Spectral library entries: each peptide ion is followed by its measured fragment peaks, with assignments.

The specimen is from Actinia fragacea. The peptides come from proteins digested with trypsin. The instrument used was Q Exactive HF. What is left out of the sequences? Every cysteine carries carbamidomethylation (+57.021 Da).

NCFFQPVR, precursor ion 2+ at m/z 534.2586
101.07 16 immonium Q
110.07 9
115.05 10
120.08 45 immonium F
129.10 11
132.08 72
133.04 12 immonium C(cam)
136.08 14
141.10 7
143.12 9
147.11 7
158.09 10 y1-NH3
169.13 11 internal PV-CO
171.11 6
173.13 12
175.12 52 y1
183.11 10
197.13 13 internal PV
200.14 10
201.12 7
202.08 7
210.78 14
211.11 10
216.10 7
228.13 26
232.07 10
247.08 12 a2
258.05 10 b2-NH3
262.15 29
275.08 45 b2
280.11 12 internal CF-CO
308.10 8 internal CF
314.11 7
326.17 8
331.14 13
354.21 19 y3-NH3
371.24 69 y3
422.15 16 b3
468.73 8
476.24 8
481.29 9 y4-H2O
482.27 6 y4-NH3
499.30 29 y4
538.26 33
605.29 14
637.28 10
642.32 26
646.36 80 y5
651.34 20
702.36 8
718.37 15
722.36 9
738.37 23
751.36 10
752.31 7
755.40 9
793.43 100 y6
839.42 46
883.45 12
898.48 7
935.45 6
936.44 11 y7-NH3
953.46 26 y7
963.44 32
Posterior probability: 0.99

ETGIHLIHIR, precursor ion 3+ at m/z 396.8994
101.07 12
102.06 15 a1
104.05 7
110.07 100 immonium H
120.08 95
129.07 11
129.10 49
130.09 9
136.08 25
140.07 40
143.12 31
145.06 7
147.11 21
156.08 11
159.11 10
173.13 35
175.12 46 y1
185.09 25
187.14 33
195.08 12
201.12 13
207.11 7
213.09 10 b2-H2O
213.13 20 y3++
215.14 12
223.15 21 internal IH-CO
233.16 6
243.13 8
251.15 40 internal IH
260.20 11
261.97 9
263.50 19
288.20 33 y2
290.16 7
308.17 18 internal GIH
310.17 10
320.20 9 y8+++
326.22 8 y5++
364.23 7 internal IHL
390.89 9 prec-H2O+++
391.23 9 prec-H2O+++ M+1
394.75 81 y6++
421.25 16 internal GIHL
423.26 9
425.26 49 y3
428.29 8
479.80 15 y8++
487.77 9
503.29 14
520.25 18 b5-H2O
530.33 14 y9++
534.34 7
538.35 52 y4
552.30 10
565.33 7
591.35 9
628.34 7
631.38 9
633.33 9 b6-H2O
644.37 7
645.37 9
651.43 57 y5
722.41 20
788.48 11 y6
Posterior probability: 0.99

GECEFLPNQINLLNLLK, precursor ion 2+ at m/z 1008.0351
114.12 3
120.08 5 immonium F
133.04 13 immonium C(cam)
145.34 3
158.31 2
158.57 3
167.53 3
175.97 3
187.07 5 b2
190.22 3
191.36 3
206.05 3
206.54 3
260.20 3 y2
267.22 3
277.12 3 internal EF
282.29 3
290.08 18 internal EC
300.16 4
333.05 3
340.16 7 internal PNQ
347.10 17 b3
365.43 3
384.23 4
385.13 5
437.15 25 internal CEF
449.15 3
453.24 5 internal LPNQ
463.18 3
476.14 8 b4
487.32 7 y4
498.31 3
544.21 7
566.33 3
567.28 5 internal PNQIN
595.22 6 a5
600.40 8 y5
617.24 3
623.21 10 b5
640.39 5 y11++
680.37 6 internal PNQINL
691.28 3
708.30 4 a6
718.28 4 b6-H2O
736.29 9 b6
741.51 3
776.42 4
793.45 6
813.31 3
827.53 13 y7
850.39 3
907.49 5
940.62 5 y8
1020.58 7
1262.57 3
1262.74 10 y11-NH3
1279.77 100 y11
1392.86 15 y12
1539.91 6 y13
1540.90 4
1765.19 3
Posterior probability: 0.99

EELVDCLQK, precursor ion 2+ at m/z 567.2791
101.07 7 immonium Q
102.06 19 a1
110.07 12
120.08 16
127.09 5
129.07 5
129.10 27 y1-H2O
130.09 11 y1-NH3
133.04 6 immonium C(cam)
136.08 23
147.11 22 y1
167.08 5
171.11 4
173.13 6
175.12 10
179.05 17
185.16 16 internal LV-CO
195.08 10
200.14 5
201.12 15
207.11 20
213.09 12
213.16 6 internal LV
215.14 5
226.12 4
229.12 11
231.10 37 a2
240.13 5
241.08 22 b2-H2O
242.15 4 internal LQ
249.12 6
257.16 10 y2-H2O
258.14 14 y2-NH3
259.09 38 b2
275.17 15 y2
276.06 15 internal DC
277.12 13
292.13 12
298.14 8
326.17 9
354.16 21 b3-H2O
357.25 14
372.17 8 b3
375.13 9 internal VDC
388.25 12 y3
389.15 9 internal DCL
397.21 5
407.23 5
425.24 5
453.24 5 b4-H2O
488.22 7 internal LVDC
548.28 29 y4
559.32 4
646.28 8 y5-NH3
661.30 6
662.30 7
663.31 100 y5
762.38 53 y6
775.39 5
813.45 5
875.46 30 y7
904.43 7
980.48 5
1173.55 5
Posterior probability: 0.99

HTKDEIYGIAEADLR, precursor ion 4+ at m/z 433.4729
102.05 26 immonium E
110.07 14 immonium H
120.08 18
129.10 12
136.08 63 immonium Y
143.12 6
147.11 12
155.08 7
156.11 3
158.09 5 y1-NH3
173.09 10 internal AE-CO
175.09 3
175.12 24 y1
183.08 3 internal AE-H2O
201.09 10 internal AE
201.12 6
210.78 9
215.14 5
216.12 5
217.13 8
219.13 6
221.09 5 internal YG
235.11 30
239.11 4 b2
249.16 4
251.10 5
260.20 11
261.16 3
263.10 10
263.14 4
271.17 7 y2-NH3
288.20 100 y2
348.68 8
376.22 3
377.19 8
391.19 3
396.71 4
403.23 26 y3
430.22 8
449.72 6
450.21 9
458.73 28
463.72 4 b8-H2O++
472.72 10 b8++
474.27 38 y4
478.24 4
503.28 5
515.27 16
529.27 6 b9++
585.29 13 y5-H2O
587.41 4
602.35 11
603.30 25 y5
603.35 13
638.32 3
668.30 4
674.34 11 y6
702.43 5
724.36 4 b6
781.38 12
831.36 4
894.46 4
944.44 12 b8
1015.48 8
Posterior probability: 0.98